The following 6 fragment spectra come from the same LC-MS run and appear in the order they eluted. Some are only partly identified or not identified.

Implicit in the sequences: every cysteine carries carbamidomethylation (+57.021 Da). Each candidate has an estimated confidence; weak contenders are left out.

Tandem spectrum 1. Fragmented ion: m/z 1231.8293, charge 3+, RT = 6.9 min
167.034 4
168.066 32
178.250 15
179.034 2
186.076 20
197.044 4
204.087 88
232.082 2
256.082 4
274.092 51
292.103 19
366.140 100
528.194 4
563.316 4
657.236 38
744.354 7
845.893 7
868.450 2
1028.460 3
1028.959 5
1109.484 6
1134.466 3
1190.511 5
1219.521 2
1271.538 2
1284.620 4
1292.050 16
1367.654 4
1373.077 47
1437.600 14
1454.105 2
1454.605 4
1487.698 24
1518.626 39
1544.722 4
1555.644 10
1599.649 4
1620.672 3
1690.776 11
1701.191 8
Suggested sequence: unassigned
Observed mass: 3692.466 Da

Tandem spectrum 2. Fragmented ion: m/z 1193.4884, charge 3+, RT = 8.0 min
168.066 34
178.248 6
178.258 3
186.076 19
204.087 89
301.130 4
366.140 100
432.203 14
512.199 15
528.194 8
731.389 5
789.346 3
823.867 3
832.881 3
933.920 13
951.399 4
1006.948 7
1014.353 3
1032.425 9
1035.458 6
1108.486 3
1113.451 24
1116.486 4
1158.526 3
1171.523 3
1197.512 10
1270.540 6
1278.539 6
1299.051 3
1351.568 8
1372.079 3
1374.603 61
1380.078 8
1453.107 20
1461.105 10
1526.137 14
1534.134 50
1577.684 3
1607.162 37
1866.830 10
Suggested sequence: HYTNSSQDVTVPCR carrying about 1915 Da of N-glycan of unsettled composition [90%]
Observed mass: 3577.443 Da
Fragment matches: y3 (432.203), y6 (731.389), b2 (301.130), b9 (1032.425), HexNAc-2H2O (168.066), HexNAc-H2O (186.076), HexNAc (204.087), HexHexNAc (366.140), HexHexNAcFuc (512.199), Hex2HexNAc (528.194), Y1++ (933.920), Y1+Fuc++ (1006.948), Y2++ (1035.458), Y2+Fuc++ (1108.486), Y3++ (1116.486), Y4++ (1197.512), Y5++ (1278.539), Y1 (1866.830)

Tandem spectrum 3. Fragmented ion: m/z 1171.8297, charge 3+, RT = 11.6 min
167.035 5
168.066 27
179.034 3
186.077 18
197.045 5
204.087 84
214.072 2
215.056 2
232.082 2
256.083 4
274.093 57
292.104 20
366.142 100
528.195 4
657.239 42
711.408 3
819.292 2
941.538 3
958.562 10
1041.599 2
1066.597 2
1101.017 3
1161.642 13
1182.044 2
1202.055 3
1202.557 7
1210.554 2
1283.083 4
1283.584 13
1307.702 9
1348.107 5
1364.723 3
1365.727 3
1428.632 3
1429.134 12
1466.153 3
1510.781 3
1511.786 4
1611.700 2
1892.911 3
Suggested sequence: unknown
Observed mass: 3512.467 Da

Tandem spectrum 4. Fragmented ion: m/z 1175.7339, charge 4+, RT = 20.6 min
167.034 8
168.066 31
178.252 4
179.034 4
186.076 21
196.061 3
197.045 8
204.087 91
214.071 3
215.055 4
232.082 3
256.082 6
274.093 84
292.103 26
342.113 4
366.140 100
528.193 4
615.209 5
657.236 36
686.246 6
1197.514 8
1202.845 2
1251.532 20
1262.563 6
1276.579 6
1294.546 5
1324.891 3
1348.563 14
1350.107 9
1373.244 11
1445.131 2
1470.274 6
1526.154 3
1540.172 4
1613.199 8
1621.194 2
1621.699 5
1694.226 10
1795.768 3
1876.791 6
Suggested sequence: none found
Observed mass: 4698.906 Da

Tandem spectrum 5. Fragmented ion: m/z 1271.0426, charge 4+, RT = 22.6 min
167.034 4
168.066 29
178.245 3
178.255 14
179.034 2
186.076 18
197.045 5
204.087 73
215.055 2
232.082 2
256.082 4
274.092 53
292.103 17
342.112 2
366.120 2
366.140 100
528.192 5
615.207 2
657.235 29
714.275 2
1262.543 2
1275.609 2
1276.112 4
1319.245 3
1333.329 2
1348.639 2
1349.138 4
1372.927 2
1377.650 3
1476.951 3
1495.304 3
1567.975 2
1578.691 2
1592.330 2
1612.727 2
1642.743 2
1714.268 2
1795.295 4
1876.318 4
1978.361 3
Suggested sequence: no confident match
Observed mass: 5080.141 Da

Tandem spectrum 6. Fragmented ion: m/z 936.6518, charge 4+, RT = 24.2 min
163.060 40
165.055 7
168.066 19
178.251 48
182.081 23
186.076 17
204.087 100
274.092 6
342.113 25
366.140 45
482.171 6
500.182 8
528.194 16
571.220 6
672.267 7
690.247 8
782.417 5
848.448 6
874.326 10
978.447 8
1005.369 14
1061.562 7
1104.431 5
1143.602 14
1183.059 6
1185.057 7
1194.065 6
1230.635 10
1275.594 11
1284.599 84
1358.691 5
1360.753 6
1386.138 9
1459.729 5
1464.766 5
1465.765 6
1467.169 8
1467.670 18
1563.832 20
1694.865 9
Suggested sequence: STGKPTLYNVSLVMSDTAGTCY with an N-glycan of about 1378 Da, composition not settled [90%]
Observed mass: 3742.578 Da
Fragment matches: y1 (182.081), y2 (342.113), y4 (500.182), y5 (571.220), y6 (672.267), y8 (874.326), y9 (1005.369), y10 (1104.431), b8 (848.448), b10 (1061.562), b13 (1360.753), y4-H2O (482.171), HexNAc-2H2O (168.066), HexNAc-H2O (186.076), HexNAc (204.087), HexHexNAc (366.140), Hex2HexNAc (528.194), Y3+++ (978.447), Y0++ (1183.059), Y1++ (1284.599), Y2++ (1386.138), Y3++ (1467.169), Y3++ isotope (1467.670)

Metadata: organism=Homo sapiens. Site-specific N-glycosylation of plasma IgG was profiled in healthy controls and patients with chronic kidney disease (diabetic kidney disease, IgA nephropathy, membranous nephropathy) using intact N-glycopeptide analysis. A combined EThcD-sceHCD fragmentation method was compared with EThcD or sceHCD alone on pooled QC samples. The proteins underwent trypsin digestion. Fragmentation by HCD; spectra measured on Orbitrap Fusion Lumos.